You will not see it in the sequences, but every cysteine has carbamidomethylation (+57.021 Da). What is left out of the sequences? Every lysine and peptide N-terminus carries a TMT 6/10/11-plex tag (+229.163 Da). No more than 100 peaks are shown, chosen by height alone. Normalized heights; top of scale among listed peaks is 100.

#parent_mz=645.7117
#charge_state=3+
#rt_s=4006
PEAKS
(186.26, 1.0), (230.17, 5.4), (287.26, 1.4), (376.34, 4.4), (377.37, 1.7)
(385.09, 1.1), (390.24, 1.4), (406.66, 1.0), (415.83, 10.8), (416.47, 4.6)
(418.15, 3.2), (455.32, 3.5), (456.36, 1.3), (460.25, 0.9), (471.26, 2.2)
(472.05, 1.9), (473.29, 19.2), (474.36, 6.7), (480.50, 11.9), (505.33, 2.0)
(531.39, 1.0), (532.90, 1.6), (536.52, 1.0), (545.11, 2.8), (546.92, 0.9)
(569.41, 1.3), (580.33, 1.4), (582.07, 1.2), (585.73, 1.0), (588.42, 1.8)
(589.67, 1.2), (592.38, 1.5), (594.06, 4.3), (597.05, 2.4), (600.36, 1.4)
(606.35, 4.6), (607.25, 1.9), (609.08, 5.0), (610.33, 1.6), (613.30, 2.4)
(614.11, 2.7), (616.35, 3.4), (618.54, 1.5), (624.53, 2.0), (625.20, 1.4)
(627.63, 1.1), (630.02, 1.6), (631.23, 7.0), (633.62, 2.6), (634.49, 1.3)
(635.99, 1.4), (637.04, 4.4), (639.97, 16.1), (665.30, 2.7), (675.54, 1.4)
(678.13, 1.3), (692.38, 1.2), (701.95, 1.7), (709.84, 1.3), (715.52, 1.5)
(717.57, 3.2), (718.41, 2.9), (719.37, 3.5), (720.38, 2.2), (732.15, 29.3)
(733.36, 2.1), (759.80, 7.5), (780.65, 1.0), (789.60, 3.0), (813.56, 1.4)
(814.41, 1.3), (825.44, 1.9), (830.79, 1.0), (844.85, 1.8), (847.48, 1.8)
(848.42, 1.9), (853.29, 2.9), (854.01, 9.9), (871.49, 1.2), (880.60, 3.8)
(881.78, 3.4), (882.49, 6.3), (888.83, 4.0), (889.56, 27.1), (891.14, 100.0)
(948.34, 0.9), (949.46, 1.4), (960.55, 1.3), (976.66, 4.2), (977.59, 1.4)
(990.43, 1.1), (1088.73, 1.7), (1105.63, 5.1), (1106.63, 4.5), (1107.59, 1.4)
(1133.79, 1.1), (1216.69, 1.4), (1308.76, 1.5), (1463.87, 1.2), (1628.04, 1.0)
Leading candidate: GMSTIQEEKPK, 0.99
Theoretical neutral mass: 1934.1115 Da | Mass error: +0.9 ppm | Bonds covered: 9 of 10 | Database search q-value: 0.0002 | Protein match: Small ribosomal subunit protein uS2 (PAPYR_6278, A0ABQ8UFG5) | Precursor neutral mass: 1934.113 Da | Residues whose order the peaks leave open: G1-M2
Interpreted peaks: 376.34 is y1+, 418.15 is b2+, 455.32 is y2-H2O+, 456.36 is y2-H2O+ M+1, 473.29 is y2+, 474.36 is y2+ M+1, 505.33 is b3+, 545.11 is y5++, 606.35 is b4+, 607.25 is b4+ M+1, 609.08 is y6++, 639.97 is parent-H2O+++, 719.37 is b5+, 732.15 is b9++, 759.80 is y9++, 976.66 is b7+, 977.59 is b7+ M+1, 1105.63 is b8+, 1106.63 is b8+ M+1

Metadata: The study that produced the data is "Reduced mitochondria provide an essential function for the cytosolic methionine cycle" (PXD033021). Sample organism: Paratrimastix pyriformis. Sample conditions: material: cells; tmt channels: differential centrifugation subcellular fractions (LOPIT). Proteolysis was carried out with trypsin. Measured on Orbitrap Fusion (CID). Fragment m/z values are accurate only to about 0.5.